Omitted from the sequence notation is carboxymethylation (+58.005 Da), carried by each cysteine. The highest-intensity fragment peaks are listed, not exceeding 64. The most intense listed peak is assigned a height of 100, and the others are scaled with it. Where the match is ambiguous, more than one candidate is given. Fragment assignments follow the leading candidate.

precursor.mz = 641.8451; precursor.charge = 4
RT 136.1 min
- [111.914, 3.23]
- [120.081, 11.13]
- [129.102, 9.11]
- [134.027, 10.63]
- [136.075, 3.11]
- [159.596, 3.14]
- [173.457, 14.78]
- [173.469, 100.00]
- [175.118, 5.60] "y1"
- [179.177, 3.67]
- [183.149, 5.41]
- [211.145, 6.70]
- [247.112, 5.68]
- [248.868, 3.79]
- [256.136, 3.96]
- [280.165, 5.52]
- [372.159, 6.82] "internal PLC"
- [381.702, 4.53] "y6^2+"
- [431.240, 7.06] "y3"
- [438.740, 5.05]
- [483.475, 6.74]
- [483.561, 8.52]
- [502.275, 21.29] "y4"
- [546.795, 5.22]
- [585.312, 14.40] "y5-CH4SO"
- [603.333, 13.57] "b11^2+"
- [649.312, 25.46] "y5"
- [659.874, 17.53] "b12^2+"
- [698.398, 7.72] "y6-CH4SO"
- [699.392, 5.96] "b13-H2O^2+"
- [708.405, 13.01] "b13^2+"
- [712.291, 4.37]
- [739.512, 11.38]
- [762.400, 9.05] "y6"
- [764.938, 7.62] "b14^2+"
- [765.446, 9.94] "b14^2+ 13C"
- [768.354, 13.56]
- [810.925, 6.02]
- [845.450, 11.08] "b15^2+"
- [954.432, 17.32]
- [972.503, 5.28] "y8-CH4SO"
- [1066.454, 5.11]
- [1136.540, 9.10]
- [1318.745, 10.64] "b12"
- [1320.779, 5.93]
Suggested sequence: LKDALLDHDLALPLCLLM[Oxidation]AQQR 90%
Modified residues: oxidation on M18
Chemical formula: C112H190N30O34S2
Monoisotopic mass: 2563.3502 Da
Precursor mass error: +0.4 ppm
Source protein: THO complex subunit 2 (THOC2, Q8NI27)
Position in protein: 729-750
Taxon: Homo sapiens
Precursor neutral mass: 2563.351 Da
Residues whose order the peaks leave open: L1-A11

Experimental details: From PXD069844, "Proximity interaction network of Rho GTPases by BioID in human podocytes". The analysed material came from Homo sapiens. Sample conditions: material: immortalized podocytes, streptavidin pulldown. Proteins were subjected to digestion with trypsin. MS/MS acquired on Orbitrap Fusion.